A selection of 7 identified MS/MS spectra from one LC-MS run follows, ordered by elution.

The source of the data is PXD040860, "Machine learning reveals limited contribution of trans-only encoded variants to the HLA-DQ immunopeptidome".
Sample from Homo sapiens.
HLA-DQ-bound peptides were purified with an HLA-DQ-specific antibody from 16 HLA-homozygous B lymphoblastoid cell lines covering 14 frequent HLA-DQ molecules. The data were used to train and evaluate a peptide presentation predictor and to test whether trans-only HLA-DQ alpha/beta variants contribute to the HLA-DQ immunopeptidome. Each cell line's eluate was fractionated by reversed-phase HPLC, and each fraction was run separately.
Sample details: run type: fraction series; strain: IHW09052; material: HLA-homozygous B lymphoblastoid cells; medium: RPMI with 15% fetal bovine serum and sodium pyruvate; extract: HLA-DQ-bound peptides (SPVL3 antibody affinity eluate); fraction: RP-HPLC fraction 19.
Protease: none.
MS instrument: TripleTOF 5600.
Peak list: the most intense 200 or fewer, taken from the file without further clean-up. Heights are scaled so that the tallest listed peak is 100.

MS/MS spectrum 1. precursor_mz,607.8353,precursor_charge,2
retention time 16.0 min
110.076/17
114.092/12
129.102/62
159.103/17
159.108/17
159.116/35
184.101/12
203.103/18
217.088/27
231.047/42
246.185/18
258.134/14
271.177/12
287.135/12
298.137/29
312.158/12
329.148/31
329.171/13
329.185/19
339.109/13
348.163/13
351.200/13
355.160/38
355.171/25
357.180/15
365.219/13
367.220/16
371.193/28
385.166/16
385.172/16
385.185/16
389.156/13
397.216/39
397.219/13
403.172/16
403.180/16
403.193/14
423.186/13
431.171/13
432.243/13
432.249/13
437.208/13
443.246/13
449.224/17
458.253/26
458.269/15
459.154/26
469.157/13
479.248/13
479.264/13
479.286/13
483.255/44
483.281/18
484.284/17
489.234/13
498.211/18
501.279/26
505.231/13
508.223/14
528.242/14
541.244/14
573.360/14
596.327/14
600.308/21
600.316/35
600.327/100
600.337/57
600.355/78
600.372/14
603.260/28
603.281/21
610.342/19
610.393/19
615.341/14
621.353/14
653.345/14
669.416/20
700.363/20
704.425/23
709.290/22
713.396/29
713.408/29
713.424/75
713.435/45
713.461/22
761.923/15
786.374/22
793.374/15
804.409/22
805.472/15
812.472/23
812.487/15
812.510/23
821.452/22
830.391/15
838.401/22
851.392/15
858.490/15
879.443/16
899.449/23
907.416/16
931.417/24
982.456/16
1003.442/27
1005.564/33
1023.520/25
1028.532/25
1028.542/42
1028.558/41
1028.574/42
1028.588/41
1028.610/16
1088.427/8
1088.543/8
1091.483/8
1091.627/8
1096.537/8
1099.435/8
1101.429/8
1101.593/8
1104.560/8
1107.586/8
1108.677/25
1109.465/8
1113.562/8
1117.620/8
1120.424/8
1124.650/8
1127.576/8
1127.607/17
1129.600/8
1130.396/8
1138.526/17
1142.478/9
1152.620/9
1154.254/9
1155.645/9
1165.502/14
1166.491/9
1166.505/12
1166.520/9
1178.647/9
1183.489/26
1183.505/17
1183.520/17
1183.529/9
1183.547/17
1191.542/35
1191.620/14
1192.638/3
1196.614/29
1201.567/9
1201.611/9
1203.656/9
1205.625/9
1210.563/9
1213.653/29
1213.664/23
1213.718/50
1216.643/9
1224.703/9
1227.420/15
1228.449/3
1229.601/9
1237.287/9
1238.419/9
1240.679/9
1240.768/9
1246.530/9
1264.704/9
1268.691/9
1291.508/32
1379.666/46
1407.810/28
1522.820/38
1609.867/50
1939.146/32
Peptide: SVDTVIPAGEKV, probability 0.90
Formula: C53H91N13O19 | Taxon: Homo sapiens | Neutral mass: 1213.656 Da
Annotated peaks: 246.19: y2; 432.25: y4; 600.34: y6; 713.42: y7; 812.49: y8; 1028.56: y10; 403.18: b4; 615.34: b6; 385.17: b4-H2O; 159.12: a2

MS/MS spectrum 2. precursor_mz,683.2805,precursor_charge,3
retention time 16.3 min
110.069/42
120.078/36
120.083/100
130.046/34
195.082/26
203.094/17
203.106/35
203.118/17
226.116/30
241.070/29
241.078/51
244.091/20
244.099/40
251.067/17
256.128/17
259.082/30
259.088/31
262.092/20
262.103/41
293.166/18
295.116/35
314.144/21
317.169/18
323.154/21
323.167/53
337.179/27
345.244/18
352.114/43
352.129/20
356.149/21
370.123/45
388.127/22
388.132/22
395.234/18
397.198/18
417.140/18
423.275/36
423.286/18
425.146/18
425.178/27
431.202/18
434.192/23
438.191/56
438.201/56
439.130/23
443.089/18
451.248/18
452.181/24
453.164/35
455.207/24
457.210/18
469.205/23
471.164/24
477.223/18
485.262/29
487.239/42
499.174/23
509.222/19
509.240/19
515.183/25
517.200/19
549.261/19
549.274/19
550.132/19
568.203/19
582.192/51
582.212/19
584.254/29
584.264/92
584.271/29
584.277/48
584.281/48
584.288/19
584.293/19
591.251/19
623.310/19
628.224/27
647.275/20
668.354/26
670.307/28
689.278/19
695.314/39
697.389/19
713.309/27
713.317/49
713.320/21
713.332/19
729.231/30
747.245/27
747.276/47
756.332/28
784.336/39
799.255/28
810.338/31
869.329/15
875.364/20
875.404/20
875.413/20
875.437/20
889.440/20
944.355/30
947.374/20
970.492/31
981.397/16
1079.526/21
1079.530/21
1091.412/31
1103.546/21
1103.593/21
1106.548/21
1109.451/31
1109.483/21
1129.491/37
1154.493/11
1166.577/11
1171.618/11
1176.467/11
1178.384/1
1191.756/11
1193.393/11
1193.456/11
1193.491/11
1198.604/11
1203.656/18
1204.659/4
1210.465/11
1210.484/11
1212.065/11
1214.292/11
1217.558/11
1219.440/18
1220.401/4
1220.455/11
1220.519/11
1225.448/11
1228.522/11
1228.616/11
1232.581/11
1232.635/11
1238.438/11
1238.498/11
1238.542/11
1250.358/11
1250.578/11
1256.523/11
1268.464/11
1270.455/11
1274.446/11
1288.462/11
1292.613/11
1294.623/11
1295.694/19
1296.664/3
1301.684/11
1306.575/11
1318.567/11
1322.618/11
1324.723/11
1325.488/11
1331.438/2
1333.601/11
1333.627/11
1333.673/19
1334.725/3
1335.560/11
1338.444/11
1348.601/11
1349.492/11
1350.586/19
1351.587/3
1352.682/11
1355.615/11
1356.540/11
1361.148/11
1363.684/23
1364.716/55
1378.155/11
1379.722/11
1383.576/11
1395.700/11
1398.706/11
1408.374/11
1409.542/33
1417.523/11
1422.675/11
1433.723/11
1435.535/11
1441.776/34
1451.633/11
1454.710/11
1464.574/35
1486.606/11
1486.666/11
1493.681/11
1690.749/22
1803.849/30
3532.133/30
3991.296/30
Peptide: EEEEETETNFPEPPQDQ, probability 0.90
Formula: C85H122N20O39 | Taxon: Homo sapiens | Neutral mass: 2046.820 Da
Annotated peaks: 262.10: y2; 584.26: y5; 713.31: y6; 259.09: b2; 388.13: b3; 747.28: b6; 1091.41: b9; 1464.57: b12; 244.09: y2-H2O; 469.21: y4-H2O; 1154.49: y10-H2O; 241.08: b2-H2O; 370.12: b3-H2O; 499.17: b4-H2O; 120.08: Imm-F

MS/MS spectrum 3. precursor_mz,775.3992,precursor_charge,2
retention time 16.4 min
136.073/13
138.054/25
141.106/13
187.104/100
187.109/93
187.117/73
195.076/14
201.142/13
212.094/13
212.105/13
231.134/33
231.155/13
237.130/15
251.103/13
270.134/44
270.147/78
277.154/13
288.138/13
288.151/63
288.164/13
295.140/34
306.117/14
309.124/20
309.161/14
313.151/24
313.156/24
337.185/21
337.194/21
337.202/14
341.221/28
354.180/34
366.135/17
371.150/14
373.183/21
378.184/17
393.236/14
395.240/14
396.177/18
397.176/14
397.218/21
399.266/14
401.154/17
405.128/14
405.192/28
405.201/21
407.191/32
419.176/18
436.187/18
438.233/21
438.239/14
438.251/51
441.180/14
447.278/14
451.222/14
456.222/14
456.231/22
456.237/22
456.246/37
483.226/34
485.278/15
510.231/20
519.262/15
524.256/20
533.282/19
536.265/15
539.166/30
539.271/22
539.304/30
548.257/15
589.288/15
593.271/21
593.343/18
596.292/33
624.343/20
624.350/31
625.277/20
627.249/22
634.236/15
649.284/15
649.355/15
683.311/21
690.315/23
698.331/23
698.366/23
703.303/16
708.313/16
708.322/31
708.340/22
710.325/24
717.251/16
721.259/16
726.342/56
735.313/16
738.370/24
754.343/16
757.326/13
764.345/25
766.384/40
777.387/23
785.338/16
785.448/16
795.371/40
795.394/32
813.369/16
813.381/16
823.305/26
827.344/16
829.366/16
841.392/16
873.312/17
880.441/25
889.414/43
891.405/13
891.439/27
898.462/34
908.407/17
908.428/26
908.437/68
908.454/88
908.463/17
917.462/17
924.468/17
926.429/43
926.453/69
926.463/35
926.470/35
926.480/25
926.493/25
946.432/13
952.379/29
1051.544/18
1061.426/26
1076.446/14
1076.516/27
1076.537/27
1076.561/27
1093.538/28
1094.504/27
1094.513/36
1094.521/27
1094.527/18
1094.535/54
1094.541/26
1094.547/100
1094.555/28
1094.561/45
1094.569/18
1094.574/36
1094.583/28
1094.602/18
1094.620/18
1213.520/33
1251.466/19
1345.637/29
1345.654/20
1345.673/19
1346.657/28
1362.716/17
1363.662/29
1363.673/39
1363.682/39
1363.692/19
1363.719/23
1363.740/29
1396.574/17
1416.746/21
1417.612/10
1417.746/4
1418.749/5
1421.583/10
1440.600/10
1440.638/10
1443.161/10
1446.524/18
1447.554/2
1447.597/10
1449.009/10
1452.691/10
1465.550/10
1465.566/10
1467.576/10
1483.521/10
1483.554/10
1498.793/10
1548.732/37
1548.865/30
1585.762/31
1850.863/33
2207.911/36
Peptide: TPNPNTTSLPAPATPA, probability 0.90
Formula: C67H108N18O24 | Taxon: Homo sapiens | Neutral mass: 1548.784 Da
Annotated peaks: 187.11: y2; 288.15: y3; 456.25: y5; 624.34: y7; 313.15: b3; 524.26: b5; 726.34: b7; 813.37: b8; 926.45: b9; 1094.55: b11; 1363.68: b14; 270.15: y3-H2O; 438.23: y5-H2O; 295.14: b3-H2O; 708.34: b7-H2O; 795.37: b8-H2O; 908.45: b9-H2O; 1076.54: b11-H2O; 1345.67: b14-H2O; 1346.66: b14-NH3; 898.46: a9; 766.38: precursor-H2O++; 337.19: PAPA internal

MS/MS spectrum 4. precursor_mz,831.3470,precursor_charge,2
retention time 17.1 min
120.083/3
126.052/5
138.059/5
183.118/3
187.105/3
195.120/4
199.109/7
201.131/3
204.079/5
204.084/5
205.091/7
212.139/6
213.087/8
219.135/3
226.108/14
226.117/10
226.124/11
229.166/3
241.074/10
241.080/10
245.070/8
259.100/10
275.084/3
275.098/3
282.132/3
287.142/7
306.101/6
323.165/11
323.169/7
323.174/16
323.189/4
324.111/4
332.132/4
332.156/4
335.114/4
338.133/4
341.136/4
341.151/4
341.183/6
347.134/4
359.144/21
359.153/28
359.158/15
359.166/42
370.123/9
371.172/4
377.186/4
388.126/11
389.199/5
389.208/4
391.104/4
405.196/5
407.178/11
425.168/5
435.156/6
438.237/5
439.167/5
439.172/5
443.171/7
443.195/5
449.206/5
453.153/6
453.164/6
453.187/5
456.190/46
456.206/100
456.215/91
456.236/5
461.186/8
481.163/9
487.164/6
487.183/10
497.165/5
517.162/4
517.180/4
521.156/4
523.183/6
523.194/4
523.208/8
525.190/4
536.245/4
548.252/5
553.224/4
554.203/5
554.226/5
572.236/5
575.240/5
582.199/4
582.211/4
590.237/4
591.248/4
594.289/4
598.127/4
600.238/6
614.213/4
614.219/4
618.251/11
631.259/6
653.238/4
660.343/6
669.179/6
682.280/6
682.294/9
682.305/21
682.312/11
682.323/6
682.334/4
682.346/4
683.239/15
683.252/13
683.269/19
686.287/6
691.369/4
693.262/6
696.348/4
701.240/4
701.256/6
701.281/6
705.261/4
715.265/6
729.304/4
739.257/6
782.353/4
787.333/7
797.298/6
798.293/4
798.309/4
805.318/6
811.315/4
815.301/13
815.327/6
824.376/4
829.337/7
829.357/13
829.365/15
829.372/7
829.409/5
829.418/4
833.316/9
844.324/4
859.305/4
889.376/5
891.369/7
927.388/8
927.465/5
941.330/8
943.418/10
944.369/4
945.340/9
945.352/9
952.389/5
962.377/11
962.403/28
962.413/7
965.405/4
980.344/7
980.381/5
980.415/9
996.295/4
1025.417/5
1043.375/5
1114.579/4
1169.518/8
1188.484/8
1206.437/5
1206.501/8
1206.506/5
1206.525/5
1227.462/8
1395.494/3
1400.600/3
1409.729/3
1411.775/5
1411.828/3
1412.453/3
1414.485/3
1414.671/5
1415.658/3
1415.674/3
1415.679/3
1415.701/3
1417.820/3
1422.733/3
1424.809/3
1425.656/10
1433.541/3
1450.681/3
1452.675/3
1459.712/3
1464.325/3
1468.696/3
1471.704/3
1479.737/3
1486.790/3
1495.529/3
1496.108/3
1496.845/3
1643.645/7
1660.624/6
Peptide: EEETETNFPEPPQD, probability 0.90
Formula: C70H100N16O31 | Taxon: Homo sapiens | Neutral mass: 1660.679 Da
Annotated peaks: 359.16: y3; 456.21: y4; 682.31: y6; 829.37: y7; 943.42: y8; 833.32: b7; 980.38: b8; 1400.60: b12; 341.15: y3-H2O; 241.08: b2-H2O; 370.12: b3-H2O; 701.26: b6-H2O; 815.30: b7-H2O; 962.38: b8-H2O; 1188.48: b10-H2O; 805.32: a7; 952.39: a8; 323.17: PPQ internal; 461.19: ETET internal; 120.08: Imm-F

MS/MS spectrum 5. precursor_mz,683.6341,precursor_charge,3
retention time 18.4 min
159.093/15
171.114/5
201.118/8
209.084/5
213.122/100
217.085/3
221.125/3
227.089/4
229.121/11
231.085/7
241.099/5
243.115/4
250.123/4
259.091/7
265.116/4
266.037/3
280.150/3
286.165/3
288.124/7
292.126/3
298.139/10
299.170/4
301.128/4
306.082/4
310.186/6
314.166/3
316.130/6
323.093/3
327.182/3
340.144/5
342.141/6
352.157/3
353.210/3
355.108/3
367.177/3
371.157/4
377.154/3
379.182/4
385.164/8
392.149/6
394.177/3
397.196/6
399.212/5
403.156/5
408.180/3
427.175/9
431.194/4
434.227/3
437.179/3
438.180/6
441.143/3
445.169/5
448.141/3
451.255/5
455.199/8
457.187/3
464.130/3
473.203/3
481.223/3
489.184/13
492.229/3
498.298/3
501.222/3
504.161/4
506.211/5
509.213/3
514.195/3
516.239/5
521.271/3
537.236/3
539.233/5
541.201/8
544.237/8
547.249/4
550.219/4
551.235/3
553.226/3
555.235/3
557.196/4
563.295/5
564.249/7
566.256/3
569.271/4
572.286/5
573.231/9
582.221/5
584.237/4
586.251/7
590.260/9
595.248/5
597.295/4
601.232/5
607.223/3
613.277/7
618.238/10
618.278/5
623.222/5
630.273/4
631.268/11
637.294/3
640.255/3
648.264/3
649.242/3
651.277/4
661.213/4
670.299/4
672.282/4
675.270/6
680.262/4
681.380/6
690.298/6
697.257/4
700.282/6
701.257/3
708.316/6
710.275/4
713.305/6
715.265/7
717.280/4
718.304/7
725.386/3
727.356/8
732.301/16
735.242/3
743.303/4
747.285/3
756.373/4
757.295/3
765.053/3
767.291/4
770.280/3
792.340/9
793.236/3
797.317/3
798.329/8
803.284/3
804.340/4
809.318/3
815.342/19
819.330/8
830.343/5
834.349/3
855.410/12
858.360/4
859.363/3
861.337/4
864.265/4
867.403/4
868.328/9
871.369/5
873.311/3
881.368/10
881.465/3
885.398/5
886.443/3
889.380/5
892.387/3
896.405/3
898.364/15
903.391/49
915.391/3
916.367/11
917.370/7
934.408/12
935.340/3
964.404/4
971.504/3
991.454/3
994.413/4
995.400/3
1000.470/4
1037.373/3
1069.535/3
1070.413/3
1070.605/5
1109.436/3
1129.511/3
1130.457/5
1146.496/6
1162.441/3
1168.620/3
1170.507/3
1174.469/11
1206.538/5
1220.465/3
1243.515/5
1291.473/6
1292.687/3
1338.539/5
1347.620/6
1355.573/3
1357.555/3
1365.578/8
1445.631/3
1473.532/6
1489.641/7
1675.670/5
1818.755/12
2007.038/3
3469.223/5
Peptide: VEWESSGQPENNYNTTPP, probability 0.90
Formula: C88H125N23O34 | Taxon: Homo sapiens | Neutral mass: 2047.880 Da
Annotated peaks: 213.12: y2; 314.17: y3; 1146.50: y10; 544.24: b4; 631.27: b5; 718.30: b6; 1243.52: b11; 1357.56: b12; 700.28: b6-H2O; 1818.76: b16-H2O; 516.24: a4; 403.16: WES internal; 445.17: EWE internal; 159.09: Imm-W

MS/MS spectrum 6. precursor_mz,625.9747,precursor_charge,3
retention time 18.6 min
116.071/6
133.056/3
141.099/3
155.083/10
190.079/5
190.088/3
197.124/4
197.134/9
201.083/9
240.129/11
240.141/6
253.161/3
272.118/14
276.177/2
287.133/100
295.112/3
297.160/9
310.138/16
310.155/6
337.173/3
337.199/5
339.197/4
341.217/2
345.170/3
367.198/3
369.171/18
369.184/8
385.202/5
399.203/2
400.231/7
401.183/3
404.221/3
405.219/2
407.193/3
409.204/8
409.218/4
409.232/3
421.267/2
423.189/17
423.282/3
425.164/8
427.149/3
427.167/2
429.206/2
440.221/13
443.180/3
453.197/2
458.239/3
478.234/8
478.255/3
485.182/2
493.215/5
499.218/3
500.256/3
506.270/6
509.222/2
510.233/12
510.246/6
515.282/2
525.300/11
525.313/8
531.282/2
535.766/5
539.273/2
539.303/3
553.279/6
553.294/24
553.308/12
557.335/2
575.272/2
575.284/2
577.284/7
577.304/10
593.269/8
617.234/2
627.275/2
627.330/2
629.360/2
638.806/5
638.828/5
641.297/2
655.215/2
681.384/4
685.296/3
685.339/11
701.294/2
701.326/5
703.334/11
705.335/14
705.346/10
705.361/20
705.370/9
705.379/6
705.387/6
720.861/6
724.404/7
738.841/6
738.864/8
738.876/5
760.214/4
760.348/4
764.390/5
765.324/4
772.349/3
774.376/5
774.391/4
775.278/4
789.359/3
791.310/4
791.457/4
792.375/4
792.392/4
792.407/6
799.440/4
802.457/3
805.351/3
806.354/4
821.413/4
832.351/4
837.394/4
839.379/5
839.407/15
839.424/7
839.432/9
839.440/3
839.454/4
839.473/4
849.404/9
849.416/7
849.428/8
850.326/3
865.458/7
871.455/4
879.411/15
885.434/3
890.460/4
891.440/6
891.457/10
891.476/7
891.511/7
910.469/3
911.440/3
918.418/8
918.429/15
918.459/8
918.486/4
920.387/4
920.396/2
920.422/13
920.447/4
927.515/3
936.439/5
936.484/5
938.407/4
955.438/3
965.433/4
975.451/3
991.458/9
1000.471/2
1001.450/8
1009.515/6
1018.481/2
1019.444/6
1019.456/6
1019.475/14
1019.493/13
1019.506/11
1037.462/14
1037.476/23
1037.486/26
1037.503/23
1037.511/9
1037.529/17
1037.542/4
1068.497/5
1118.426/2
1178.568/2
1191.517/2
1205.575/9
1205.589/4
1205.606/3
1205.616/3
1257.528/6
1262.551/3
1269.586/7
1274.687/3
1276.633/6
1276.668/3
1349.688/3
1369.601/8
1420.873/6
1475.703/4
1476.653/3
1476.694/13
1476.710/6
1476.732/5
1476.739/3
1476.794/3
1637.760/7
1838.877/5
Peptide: VPPDPAQSGSTPAAEALPGGG, probability 0.99
Formula: C80H126N22O30 | Taxon: Homo sapiens | Neutral mass: 1874.902 Da
Annotated peaks: 190.08: y3; 287.13: y4; 839.42: y10; 409.20: b4; 506.27: b5; 577.30: b6; 705.36: b7; 792.39: b8; 849.42: b9; 936.44: b10; 1037.49: b11; 1205.58: b13; 1276.63: b14; 1476.69: b16; 821.41: y10-H2O; 1009.52: y12-H2O; 774.38: b8-H2O; 918.43: b10-H2O; 1019.48: b11-H2O; 764.39: a8; 310.14: PPD internal; 407.19: PPDP internal; 553.29: PAAEAL internal

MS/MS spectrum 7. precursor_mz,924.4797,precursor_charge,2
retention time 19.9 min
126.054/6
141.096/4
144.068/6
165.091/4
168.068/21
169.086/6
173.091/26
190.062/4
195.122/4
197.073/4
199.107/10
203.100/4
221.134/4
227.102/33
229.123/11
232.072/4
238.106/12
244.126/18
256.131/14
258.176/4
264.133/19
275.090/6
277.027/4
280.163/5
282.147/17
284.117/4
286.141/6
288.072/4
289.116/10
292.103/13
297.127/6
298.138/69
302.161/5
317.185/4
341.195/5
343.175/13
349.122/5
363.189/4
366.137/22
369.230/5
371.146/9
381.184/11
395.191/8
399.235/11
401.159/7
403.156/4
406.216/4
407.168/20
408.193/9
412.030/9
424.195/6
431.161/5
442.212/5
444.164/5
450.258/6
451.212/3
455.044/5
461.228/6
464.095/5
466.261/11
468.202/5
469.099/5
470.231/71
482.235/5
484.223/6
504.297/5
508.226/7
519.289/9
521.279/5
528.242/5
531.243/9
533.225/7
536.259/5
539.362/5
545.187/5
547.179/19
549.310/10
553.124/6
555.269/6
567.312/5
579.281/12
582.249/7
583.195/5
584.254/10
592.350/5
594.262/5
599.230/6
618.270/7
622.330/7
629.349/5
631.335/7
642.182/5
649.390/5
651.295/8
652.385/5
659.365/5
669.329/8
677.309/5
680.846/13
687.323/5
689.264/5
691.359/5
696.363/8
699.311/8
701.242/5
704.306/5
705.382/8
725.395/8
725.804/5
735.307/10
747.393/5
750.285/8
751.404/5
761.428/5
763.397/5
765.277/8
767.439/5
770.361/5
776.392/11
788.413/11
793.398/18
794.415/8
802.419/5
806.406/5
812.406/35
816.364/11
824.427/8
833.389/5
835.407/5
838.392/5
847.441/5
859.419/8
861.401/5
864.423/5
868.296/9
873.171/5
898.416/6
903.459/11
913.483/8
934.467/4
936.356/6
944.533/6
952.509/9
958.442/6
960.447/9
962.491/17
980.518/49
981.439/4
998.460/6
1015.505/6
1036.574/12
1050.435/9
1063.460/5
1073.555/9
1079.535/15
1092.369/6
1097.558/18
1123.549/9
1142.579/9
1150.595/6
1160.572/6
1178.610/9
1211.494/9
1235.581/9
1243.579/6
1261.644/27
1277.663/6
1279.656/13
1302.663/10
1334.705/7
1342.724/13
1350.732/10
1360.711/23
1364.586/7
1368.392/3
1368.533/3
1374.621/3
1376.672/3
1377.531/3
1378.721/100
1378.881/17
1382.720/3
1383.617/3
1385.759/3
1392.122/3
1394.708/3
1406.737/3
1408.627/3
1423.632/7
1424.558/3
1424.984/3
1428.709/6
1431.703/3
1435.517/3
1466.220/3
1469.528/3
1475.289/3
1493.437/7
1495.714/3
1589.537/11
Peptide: APLPSASTSPAPTTVPEAPG, probability 0.90
Formula: C81H130N20O29 | Taxon: Homo sapiens | Neutral mass: 1846.945 Da
Annotated peaks: 173.09: y2; 244.13: y3; 470.23: y5; 1123.55: y12; 466.26: b5; 725.40: b8; 812.41: b9; 980.52: b11; 1178.61: b13; 1279.66: b14; 1378.72: b15; 519.29: b6-H2O; 794.42: b9-H2O; 962.49: b11-H2O; 1160.57: b13-H2O; 1261.64: b14-H2O; 1360.71: b15-H2O; 952.51: a11; 1350.73: a15; 256.13: PSA internal; 286.14: TSP internal; 298.14: PEA internal; 395.19: PEAP internal; 531.24: PSASTS internal; 567.31: PAPTTV internal